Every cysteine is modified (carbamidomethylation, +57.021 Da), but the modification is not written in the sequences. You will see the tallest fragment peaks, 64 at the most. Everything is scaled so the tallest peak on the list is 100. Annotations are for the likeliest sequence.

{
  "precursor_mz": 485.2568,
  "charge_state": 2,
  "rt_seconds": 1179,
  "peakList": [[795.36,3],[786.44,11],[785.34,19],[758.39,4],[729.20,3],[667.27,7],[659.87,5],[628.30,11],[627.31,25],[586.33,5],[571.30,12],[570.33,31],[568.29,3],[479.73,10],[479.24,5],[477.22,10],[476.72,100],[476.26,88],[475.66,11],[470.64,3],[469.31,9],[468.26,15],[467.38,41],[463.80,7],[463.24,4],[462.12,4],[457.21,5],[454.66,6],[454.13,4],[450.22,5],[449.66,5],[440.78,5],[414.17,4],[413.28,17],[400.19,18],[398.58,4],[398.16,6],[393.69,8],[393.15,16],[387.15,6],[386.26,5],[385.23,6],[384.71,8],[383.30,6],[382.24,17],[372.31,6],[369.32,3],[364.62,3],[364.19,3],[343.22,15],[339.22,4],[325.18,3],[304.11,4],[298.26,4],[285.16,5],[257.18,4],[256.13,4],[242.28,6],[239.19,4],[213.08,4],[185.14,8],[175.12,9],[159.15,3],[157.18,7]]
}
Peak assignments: 175.12 y1; 185.14 b2; 242.28 b3; 325.18 b4-H2O; 343.22 b4; 382.24 b5-H2O; 383.30 b5-H2O isotope; 386.26 y3; 393.15 y8++; 400.19 b5; 476.72 prec-H2O++; 479.24 b6-H2O; 570.33 y5; 571.30 y5 isotope; 627.31 y6; 628.30 y6 isotope; 785.34 y8; 786.44 y8 isotope; 795.36 b9
Top candidate: ALGTGPSPNR - 0.99
Modifications: none
Formula: C40H68N14O14
Monoisotopic mass: 968.5039 Da
Share of listed intensity explained: 46%
Protein: Uncharacterized protein (AB1Y20_008371, A0AB34IQ26)
Protein positions: 253-262
Taxon: Prymnesium parvum
Observed mass: 968.499 Da
Order taken from the database: A1-L2, P6-S7, P8-N9

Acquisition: Taxon: Prymnesium parvum. Sample conditions: strain: 12B1; material: lyophilized cell pellet; extract: tryptic peptides (urea/SDS lysate). Protein cleavage by trypsin. Acquisition: CID on Orbitrap Fusion. Fragment tolerance: 0.5 m/z.